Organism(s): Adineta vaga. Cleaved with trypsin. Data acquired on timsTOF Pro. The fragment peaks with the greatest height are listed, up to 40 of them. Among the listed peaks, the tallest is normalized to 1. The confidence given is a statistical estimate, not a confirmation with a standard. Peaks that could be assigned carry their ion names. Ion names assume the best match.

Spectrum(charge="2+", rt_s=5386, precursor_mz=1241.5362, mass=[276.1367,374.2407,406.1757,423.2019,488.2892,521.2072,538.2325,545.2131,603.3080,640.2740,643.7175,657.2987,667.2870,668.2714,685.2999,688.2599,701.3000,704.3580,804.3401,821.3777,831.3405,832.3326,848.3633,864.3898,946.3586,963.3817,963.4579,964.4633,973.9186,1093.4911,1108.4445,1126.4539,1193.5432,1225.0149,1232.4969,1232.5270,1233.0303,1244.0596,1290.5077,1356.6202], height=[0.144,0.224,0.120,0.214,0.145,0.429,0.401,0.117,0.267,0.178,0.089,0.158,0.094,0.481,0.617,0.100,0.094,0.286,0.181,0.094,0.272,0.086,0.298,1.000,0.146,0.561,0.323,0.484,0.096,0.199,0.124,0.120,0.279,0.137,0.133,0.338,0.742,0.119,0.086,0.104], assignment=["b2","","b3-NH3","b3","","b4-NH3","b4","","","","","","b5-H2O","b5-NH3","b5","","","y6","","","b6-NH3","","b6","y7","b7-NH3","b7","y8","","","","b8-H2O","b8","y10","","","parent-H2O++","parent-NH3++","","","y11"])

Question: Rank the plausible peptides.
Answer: QFFDFYDYYTEVC[+57.0215]IENSNK [99%]